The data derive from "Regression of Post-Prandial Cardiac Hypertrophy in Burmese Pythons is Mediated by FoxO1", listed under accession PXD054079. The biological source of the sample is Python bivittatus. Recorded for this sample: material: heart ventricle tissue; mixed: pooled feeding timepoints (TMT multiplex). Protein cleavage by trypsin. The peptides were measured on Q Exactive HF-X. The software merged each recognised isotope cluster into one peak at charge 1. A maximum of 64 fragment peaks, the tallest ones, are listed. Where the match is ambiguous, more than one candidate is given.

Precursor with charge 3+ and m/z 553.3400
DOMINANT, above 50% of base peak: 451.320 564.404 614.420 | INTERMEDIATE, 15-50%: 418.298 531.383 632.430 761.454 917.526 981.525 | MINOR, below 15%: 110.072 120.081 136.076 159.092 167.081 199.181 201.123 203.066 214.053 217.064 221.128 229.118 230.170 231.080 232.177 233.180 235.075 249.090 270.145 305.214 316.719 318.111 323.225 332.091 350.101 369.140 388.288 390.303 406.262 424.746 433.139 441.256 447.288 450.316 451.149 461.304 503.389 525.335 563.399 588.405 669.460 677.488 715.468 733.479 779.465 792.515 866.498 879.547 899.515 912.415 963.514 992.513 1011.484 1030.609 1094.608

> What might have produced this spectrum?
[TMTpro]-IITM[Oxidation]SDLIK[TMTpro] (confidence 0.99)

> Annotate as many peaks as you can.
451.320 y1 +K[TMTpro]
564.404 y2 +I
677.488 y3 +L
792.515 y4 +D
879.547 y5 +S
418.298 b1 +[TMTpro]-I
531.383 b2 +I
632.430 b3 +T
779.465 b4 +M[Oxidation]
866.498 b5 +S
981.525 b6 +D
1094.608 b7 +L
614.420 b3-18
715.468 b4-64
761.454 b4-18
917.526 b6-64
963.514 b6-18
1030.609 b7-64
390.303 a1
503.389 a2
201.123 int. DL-28
203.066 int. SD
217.064 int. M[Oxidation]S-18
229.118 int. DL
231.080 int. TM[Oxidation]-18
235.075 int. M[Oxidation]S
249.090 int. TM[Oxidation]
332.091 int. M[Oxidation]SD-18
350.101 int. M[Oxidation]SD
451.149 int. TM[Oxidation]SD
305.214 cleaved tag

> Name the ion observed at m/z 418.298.
m/z 418.298 is assigned as b1, that is, the first residue (I), charge 1+.

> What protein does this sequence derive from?
Branched-chain-amino-acid aminotransferase (LOC103063619, A0A9F2WG05), residues 307 to 315.

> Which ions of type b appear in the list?
b1, b2, b3, b4, b5, b6 and b7.

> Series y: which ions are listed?
y1, y2, y3, y4 and y5.